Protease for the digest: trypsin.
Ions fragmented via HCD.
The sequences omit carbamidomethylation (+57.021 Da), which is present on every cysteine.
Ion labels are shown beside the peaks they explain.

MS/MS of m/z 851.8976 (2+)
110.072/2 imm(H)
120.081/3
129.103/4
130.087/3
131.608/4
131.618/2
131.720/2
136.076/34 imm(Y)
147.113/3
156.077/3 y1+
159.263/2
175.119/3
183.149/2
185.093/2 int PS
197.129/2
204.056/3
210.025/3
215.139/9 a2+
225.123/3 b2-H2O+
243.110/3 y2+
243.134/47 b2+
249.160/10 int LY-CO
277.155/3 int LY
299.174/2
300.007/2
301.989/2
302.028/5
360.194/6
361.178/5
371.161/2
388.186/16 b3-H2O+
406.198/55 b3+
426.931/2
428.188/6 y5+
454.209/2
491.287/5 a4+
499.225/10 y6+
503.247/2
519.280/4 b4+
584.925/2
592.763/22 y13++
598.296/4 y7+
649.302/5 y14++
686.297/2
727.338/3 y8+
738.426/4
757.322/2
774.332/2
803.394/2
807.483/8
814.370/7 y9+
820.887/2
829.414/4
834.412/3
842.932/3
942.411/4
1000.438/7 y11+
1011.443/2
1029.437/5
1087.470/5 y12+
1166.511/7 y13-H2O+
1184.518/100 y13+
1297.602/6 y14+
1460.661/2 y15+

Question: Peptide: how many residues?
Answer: The peptide is 17 residues long.

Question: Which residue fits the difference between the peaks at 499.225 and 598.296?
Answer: A difference of 99.071 is observed; it matches valine (V), residue mass 99.068.

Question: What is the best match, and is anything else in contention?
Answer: ELYIPSGESEVAGGASH
P(correct): 99%
Could also be: nothing close